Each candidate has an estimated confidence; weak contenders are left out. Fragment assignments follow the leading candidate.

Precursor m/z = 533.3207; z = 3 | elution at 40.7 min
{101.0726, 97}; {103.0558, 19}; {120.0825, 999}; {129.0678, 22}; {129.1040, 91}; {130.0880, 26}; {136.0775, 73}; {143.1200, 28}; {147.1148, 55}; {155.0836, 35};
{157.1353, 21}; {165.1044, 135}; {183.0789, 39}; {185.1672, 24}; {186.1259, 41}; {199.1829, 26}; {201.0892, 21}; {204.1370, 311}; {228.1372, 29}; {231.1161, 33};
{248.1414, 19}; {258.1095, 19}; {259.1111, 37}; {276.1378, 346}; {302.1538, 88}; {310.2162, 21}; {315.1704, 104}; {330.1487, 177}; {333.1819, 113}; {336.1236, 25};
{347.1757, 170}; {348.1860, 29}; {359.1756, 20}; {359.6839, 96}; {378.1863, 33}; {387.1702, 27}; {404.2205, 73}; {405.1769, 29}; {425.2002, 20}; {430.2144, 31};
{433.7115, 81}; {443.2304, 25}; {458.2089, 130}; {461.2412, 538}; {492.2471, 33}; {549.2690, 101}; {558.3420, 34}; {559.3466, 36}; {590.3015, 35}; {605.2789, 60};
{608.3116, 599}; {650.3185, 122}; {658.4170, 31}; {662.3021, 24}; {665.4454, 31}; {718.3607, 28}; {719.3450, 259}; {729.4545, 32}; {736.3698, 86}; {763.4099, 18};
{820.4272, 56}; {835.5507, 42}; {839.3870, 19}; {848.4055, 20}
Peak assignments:
101.0726  imm. Q
129.1040  y1-H2O
130.0880  y1-NH3
147.1148  y1
186.1259  y2-H2O
204.1370  y2
228.1372  b2
492.2471  y6
549.2690  y7
650.3185  y8
665.4454  b6
763.4099  y9
820.4272  y10
835.5507  b8
Possible identities:
* VQKPLVIGITGGSGSGK 90%
PTMs: none
Formula: C70H124N20O22
Calculated monoisotopic mass: 1596.9199 Da
Error: +12.7 ppm
Intensity explained: 17%
Cleavages seen: 9 of 16

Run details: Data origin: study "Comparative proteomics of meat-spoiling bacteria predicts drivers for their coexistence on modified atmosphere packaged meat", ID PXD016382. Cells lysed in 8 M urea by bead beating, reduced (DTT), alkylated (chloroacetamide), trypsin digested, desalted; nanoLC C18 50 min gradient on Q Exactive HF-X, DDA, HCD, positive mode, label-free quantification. Conditions of this sample: material: bacterial cells; medium: meat simulation medium; time: exponential growth phase. Proteins were subjected to digestion with trypsin. Fragmentation: HCD; instrument: Q Exactive HF-X.